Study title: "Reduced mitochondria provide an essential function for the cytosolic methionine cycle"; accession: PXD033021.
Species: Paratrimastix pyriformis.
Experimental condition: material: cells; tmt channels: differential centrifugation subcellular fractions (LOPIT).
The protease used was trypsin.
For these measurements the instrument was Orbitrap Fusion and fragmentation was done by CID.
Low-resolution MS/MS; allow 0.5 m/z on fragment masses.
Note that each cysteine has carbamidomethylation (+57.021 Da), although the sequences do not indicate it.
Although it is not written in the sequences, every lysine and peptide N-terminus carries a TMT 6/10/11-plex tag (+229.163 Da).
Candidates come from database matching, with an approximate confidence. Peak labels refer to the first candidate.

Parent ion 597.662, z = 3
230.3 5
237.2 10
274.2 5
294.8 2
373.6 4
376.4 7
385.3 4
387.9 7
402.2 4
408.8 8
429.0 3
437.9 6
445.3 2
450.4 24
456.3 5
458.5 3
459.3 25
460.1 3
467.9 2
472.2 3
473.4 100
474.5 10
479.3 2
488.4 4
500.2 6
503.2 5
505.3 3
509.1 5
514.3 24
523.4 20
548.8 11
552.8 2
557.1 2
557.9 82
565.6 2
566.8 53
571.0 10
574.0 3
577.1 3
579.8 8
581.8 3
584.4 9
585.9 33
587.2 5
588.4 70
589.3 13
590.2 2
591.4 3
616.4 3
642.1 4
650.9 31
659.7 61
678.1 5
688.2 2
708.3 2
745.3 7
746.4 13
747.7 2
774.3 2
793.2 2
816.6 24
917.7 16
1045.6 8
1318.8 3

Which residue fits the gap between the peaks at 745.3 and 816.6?
The gap amounts to 71.3; the matching residue is alanine (A) at residue mass 71.0.

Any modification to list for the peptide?
No, none.

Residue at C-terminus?
Lysine, i.e. K.

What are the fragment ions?
y1 +K	376.4
y2 +P	473.4
y2^2+	237.2
y5 +SAD	746.4
y6^2+ +Q	437.9
y7^2+ +T	488.4
b3 +IIC	616.4
b4 +E	745.3
b5 +A	816.6
b6 +T	917.7
b6^2+	459.3
b7 +Q	1045.6
b7^2+	523.4
b8^2+ +S	566.8
b10 +AD	1318.8
b6-18^2+	450.4
b7-18^2+	514.3
b8-18^2+	557.9
b10-18^2+	650.9
y9-18^2+ or y9-17^2+	579.8
y3 or y9^2+	588.4
y4 or b10^2+	659.7
y2 13C	474.5

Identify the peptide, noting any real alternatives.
{"IICEATQSADPK": 0.99}

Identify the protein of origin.
Importin subunit beta-1 (PAPYR_1451, A0ABQ8USY4), residues 219 to 230.

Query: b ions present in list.
b3, b4, b5, b6, b7, b8 and b10.

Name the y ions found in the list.
y1, y2, y5, y6 and y7.

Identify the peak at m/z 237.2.
For m/z 237.2, the assignment is y2^2+: the last 2 residues (PK), charge 2+.